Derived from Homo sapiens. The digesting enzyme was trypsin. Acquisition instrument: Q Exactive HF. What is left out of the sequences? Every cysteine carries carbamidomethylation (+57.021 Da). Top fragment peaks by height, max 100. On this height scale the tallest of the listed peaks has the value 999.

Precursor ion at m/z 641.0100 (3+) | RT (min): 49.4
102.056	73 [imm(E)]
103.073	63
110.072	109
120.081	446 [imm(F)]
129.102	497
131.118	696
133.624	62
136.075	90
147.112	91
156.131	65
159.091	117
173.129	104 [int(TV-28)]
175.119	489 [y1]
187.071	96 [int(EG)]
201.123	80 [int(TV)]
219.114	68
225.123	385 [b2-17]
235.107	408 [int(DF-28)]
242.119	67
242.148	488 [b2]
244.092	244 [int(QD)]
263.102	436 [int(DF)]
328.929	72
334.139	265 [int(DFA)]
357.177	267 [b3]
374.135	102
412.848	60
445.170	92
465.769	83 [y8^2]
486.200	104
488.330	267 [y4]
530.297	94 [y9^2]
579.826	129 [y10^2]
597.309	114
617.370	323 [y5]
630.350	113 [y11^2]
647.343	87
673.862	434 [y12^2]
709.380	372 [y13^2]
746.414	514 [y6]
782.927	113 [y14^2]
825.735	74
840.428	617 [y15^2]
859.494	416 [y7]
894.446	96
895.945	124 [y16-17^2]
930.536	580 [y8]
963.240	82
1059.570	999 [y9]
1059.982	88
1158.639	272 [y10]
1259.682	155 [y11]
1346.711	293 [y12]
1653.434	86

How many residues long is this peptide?
Peptide length = 17 residues.

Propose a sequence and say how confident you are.
LQDFASTVEALEEGKKR
Assignment confidence: probable, 90%

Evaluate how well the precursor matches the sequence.
The computed m/z is 641.0057; the error is therefore +6.7 ppm.

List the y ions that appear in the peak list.
y1, y4, y5, y6, y7, y8, y9, y10, y11, y12, y13, y14 and y15.

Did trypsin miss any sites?
Cleavage did not occur after K15 and K16; the total is 2.